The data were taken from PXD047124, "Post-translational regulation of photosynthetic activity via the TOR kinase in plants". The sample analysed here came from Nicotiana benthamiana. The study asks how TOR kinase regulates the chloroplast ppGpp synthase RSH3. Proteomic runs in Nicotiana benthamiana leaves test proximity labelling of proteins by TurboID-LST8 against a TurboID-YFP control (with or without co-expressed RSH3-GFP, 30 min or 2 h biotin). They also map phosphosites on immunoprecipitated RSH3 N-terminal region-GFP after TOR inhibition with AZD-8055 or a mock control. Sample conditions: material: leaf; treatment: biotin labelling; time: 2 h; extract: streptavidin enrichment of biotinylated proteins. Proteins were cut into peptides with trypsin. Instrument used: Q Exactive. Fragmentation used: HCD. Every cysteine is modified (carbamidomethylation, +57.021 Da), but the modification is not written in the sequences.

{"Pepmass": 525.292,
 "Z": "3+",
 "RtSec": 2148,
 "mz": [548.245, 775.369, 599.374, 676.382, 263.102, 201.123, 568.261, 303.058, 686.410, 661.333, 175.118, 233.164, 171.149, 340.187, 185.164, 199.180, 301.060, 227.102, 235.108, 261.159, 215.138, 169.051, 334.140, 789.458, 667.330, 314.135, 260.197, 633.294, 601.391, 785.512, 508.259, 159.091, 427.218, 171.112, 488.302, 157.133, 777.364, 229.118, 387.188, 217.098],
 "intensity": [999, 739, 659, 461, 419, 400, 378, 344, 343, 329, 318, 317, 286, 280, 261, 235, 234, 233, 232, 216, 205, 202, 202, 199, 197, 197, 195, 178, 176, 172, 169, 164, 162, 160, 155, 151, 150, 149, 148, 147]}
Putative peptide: RFEDLNLSPELLK [almost certain]
Mods: none; Calculated mass: 1572.8512 Da; Bonds covered: 6 of 12; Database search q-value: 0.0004; Observed mass: 1572.854 Da; Stretches of unproven order: R1-D4, P9-L11, L12-K13
What each peak is:
* 548.245 = b4
* 775.369 = b6
* 599.374 = y5
* 686.410 = y6
* 661.333 = b5
* 340.187 = int PEL
* 314.135 = int SPE
* 260.197 = y2
* 427.218 = int LSPE